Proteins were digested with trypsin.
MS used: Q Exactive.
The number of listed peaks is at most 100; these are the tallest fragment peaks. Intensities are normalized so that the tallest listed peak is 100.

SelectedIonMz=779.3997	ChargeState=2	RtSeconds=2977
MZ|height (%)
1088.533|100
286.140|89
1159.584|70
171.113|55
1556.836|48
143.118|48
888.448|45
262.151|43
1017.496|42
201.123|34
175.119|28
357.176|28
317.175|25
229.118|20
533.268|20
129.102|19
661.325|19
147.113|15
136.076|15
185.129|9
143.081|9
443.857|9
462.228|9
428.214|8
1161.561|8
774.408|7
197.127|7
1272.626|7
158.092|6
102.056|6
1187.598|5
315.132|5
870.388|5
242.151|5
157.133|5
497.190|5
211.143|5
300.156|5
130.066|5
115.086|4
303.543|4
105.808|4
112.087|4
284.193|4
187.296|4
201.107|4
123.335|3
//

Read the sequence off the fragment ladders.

With a charge of 2+, the precursor at m/z 779.3997 amounts to 1556.785 Da as a neutral molecule.

y ladder, starting at 19.018 for water plus a proton, read from the C-terminus:
y1 175.119: +156.101 = R
y2 262.151: +87.032 = S
y4 462.228: +200.077 = a gap consistent with A + E
y5 533.268: +71.040 = A
y6 661.325: +128.057 = Q
y7 774.408: +113.083 = L/I
y8 888.448: +114.040 = N
y9 1017.496: +129.048 = E
y10 1088.533: +71.037 = A
Delta mass, final y ion to intact peptide (MH+): 469.26 = a gap of unknown composition

From a start of one proton (1.007), the b ions read from the N-terminal end:
b2 171.113: +170.106 = a gap consistent with A + V, or G + L/I
b3 286.140: +115.027 = D

From b 286.140, y 1088.533 and the neutral mass: 184.13 = a gap consistent with A + L/I

These singly charged ions give only part of the sequence: [gap 170.106]D[gap 184.13]AENLQA[gap 200.077]SR. Read L as L or I.

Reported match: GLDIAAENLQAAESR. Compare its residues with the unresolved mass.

170.106: GL, 170.106 by calculation
184.13: IA, 184.121 by calculation
200.077: AE, 200.080 by calculation
Calculated mass 1556.779 Da; observed 1556.785 Da.

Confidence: high
Assignments: 102.056 (Imm-E), 112.087 (Imm-R-NH3), 115.086 (int AA-CO), 143.081 (int AA), 143.118 (a2+), 157.133 (int IA-CO), 158.092 (y1-NH3+), 171.113 (b2+), 175.119 (y1+), 185.129 (int IA), 201.123 (int LD-CO), 229.118 (int LD), 242.151 (int LQ), 262.151 (y2+), 286.140 (b3+), 300.156 (int DIA), 315.132 (int AEN), 357.176 (int ENL), 428.214 (int AENL), 462.228 (y4+), 533.268 (y5+), 661.325 (y6+), 774.408 (y7+), 888.448 (y8+), 1017.496 (y9+), 1088.533 (y10+)